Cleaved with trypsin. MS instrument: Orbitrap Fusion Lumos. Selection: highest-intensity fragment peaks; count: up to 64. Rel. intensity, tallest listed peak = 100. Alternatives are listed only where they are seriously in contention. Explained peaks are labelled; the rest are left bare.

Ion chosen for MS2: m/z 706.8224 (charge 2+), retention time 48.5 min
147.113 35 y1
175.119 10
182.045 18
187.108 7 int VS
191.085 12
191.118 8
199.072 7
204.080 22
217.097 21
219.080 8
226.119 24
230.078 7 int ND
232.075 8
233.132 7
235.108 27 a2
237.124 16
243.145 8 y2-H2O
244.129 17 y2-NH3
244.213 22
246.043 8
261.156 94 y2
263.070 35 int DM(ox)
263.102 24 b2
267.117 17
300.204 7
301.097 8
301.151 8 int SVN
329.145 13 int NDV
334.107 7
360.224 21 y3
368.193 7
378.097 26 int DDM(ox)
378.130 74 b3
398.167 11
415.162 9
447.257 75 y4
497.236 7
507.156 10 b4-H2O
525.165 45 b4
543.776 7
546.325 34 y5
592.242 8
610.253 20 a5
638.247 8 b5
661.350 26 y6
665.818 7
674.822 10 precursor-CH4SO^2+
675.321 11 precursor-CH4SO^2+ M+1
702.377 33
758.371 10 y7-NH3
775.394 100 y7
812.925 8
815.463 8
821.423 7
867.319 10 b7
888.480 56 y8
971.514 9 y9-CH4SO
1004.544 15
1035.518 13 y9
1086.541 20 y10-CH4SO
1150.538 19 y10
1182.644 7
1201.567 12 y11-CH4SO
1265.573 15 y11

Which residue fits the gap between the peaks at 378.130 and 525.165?
Difference 147.035, in line with methionine (M) with oxidation (residue mass 147.035).

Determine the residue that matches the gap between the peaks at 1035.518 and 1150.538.
Subtraction gives 115.020, which matches the residue mass of aspartate (D) (115.027).

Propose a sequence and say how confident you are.
FDDM(ox)INDVSVNK
P(correct): 99%
Other contenders: none

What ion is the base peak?
m/z 775.394 is due to y7, that is, the last 7 residues (NDVSVNK), charge 1+.

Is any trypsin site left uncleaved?
Count: 0.

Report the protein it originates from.
Phosphotransferase (EHI_098290, A0A8U0WP42), residues 250 to 261.